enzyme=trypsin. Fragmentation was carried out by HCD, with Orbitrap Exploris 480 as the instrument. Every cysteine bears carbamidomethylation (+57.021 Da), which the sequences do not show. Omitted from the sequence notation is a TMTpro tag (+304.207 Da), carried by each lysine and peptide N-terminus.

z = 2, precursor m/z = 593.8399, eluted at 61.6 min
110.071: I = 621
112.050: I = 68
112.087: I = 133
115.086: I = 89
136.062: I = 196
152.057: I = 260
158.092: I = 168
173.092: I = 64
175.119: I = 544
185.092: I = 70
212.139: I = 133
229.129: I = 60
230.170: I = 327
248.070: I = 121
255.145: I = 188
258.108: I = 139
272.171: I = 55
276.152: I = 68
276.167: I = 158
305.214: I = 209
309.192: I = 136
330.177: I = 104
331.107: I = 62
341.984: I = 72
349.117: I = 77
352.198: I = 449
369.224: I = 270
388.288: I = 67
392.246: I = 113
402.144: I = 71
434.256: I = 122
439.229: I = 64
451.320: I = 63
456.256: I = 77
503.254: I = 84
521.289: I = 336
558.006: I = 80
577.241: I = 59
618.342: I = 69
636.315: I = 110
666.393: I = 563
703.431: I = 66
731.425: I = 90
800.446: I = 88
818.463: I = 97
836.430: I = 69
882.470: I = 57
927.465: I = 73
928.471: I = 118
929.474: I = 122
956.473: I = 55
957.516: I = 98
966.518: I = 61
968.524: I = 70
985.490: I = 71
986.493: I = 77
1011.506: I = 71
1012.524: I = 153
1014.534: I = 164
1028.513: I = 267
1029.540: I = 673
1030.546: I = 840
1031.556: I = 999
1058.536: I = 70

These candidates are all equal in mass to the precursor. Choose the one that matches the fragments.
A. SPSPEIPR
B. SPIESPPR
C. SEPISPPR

C, namely SEPISPPR. The counts of b and y ions that match are 3 for A, 7 for B and 10 for C.

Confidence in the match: 99%
Fragment matches: 112.087 imm. R-17 | 158.092 y1-17 | 175.119 y1 | 255.145 y2-17 | 272.171 y2 | 276.167 y5-18^2 | 305.214 tag ion | 352.198 y3-17 | 369.224 y3 | 392.246 b1 | 439.229 y4-17 | 456.256 y4 | 521.289 b2 | 618.342 b3 | 666.393 y6 | 703.431 a4 | 731.425 b4 | 800.446 b5-18 | 818.463 b5